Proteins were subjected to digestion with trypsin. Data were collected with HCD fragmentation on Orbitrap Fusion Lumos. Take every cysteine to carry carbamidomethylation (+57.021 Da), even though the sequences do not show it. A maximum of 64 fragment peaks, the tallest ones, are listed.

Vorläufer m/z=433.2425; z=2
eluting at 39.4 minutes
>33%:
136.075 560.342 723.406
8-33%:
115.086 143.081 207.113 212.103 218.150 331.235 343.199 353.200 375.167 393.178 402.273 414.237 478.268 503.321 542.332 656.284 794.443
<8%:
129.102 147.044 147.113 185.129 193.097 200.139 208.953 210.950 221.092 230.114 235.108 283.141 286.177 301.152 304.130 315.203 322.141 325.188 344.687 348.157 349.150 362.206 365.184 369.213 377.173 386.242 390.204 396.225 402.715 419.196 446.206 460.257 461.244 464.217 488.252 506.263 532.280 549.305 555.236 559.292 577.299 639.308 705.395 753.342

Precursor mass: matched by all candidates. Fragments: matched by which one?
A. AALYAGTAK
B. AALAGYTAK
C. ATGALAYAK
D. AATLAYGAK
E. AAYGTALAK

E, sequence AAYGTALAK.

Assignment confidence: 0.99
What each peak is:
ion	m/z
y6	560.342
y7	723.406
Y immonium	136.075
a2	115.086
b2	143.081
y2	218.150
y5	503.321
y3	331.235
internal GTA-H2O	212.103
y6-H2O	542.332
internal AY-CO	207.113
y4	402.273
y8	794.443
internal GTAL	343.199
y7-H2O++	353.200
internal AYGT	393.178
y1	147.113
y7-H2O	705.395
internal GTA	230.114
internal YGT	322.141
internal YG	221.092
internal YGT-H2O	304.130
y1-H2O	129.102
b5-H2O	446.206
b5	464.217
y7++	362.206
y2-H2O	200.139
internal AY	235.108
internal YG-CO	193.097
internal TAL	286.177
internal AL	185.129